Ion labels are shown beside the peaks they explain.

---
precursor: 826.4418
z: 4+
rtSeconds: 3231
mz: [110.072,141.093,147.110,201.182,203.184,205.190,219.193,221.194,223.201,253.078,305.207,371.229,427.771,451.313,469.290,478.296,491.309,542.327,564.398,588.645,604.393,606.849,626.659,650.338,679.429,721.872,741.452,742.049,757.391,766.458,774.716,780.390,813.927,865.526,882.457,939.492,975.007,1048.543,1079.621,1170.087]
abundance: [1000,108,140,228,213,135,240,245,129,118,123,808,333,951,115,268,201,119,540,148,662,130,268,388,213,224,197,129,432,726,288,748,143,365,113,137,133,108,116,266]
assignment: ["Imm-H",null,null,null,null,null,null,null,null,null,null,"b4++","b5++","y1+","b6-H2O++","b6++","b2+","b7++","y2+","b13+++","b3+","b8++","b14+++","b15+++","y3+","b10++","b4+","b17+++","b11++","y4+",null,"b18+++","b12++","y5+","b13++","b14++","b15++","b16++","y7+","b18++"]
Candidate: (+304.21)-SVLHLTQEN(+0.98)DALHNAFQDVVSDIK(+304.21), 0.95
Calculated monoisotopic mass: 3301.7404 Da
Share of listed intensity explained: 84%
Backbone bonds with an ion: 21 of 23
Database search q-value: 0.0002
Order not fixed by the main ion series: S1-V2, N9-D10

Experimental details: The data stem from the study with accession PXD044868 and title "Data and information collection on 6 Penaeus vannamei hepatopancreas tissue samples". In terms of species, the sample is from Penaeus vannamei. The sample: material: hepatopancreas; treatment: white spot syndrome virus infection; time: 12 h post infection. Protease used: trypsin. Which instrument? Q Exactive HF.